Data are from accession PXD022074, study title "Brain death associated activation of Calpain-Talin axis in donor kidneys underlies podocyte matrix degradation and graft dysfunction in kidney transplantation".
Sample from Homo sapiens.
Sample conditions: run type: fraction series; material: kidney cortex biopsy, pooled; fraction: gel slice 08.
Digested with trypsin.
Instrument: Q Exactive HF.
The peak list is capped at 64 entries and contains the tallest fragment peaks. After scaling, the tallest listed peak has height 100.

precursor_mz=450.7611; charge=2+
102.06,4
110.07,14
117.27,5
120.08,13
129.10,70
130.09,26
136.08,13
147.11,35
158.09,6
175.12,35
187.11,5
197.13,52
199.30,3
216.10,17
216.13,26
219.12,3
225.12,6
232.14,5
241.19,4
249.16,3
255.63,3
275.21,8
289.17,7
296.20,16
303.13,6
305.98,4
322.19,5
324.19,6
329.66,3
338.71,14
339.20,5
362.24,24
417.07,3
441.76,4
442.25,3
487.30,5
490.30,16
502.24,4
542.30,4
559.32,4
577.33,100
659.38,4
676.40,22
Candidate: [Gln->pyro-Glu]-QLVSQSKK [confident, 99%]
Molecular formula: C39H69N11O13 | Calculated mass: 899.5076 Da | Precursor mass error: +0.0 ppm | Share of listed intensity explained: 76% | Bonds covered: 6 of 7 | Source protein: E3 UFM1-protein ligase 1 (UFL1, O94874) | Protein's organism: Homo sapiens | Order not fixed by the main ion series: Q1-L2
Annotated peaks: 129.10 = y1-H2O+; 130.09 = y1-NH3+; 147.11 = y1+; 187.11 = int. VS; 197.13 = a2+; 216.10 = int. SQ; 216.13 = int. SK; 225.12 = b2+; 275.21 = y2+; 289.17 = y5++; 296.20 = a3+; 303.13 = int. SQS; 324.19 = b3+; 338.71 = y6++; 362.24 = y3+; 441.76 = precursor-H2O++; 442.25 = precursor-NH3++; 490.30 = y4+; 559.32 = y5-H2O+; 577.33 = y5+; 676.40 = y6+